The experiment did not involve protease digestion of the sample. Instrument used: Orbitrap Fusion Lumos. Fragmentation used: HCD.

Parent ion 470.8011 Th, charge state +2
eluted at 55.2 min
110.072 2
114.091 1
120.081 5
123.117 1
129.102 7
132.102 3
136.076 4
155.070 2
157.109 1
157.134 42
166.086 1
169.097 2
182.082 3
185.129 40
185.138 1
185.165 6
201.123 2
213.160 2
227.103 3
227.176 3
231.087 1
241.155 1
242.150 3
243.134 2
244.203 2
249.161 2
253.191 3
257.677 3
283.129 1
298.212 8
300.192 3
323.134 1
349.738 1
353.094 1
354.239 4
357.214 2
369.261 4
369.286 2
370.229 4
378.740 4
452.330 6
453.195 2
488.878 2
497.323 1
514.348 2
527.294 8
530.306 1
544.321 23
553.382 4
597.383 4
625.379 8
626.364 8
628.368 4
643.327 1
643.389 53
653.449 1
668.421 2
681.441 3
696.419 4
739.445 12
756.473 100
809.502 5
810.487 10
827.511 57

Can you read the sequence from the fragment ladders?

The 2+ precursor ion, m/z 470.8011, has neutral mass 939.588 Da.

y ions read from the C-terminal end; the starting point is water plus a proton (19.018):
y1 132.102: +113.084 = L/I
y 544.321: +412.219 = unidentified residues
y 643.389: +99.068 = V
y 756.473: +113.084 = L/I
y 827.511: +71.038 = A
MH+ exceeds the last y ion by 113.08, corresponding to L/I

b-ion ladder, read starting at the N-terminus, from a single proton (1.007):
b2 185.129: +184.122 = a gap consistent with A + L/I
b3 298.212: +113.083 = L/I
b5 553.382: +255.170 = a gap consistent with R + V
b6 681.441: +128.059 = Q
b7 809.502: +128.061 = Q
Last b ion to whole peptide (MH+, less water): 113.08 = L/I

Across the two ladders, b 553.382 to the complement of y 544.321: 156.10 = R

The peptide in the match is LALVRQQL, at 939.587 Da by calculation. Caveat: nothing in these steps tells L from I.

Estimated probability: 0.99
Peak annotations: y1-H2O at 114.091, y1 at 132.102, a2 at 157.134, b2 at 185.129, LV-CO internal at 185.165, LV internal at 213.160, y2-H2O at 242.150, y2-NH3 at 243.134, b3 at 298.212, LVR internal at 369.261, y6-NH3++ at 370.229, y6++ at 378.740, LVRQ internal at 497.323, y4-NH3 at 527.294, y4 at 544.321, b5 at 553.382, y5-NH3 at 626.364, y5 at 643.389, a6 at 653.449, b6 at 681.441, y6-NH3 at 739.445, y6 at 756.473, b7 at 809.502, y7-NH3 at 810.487, y7 at 827.511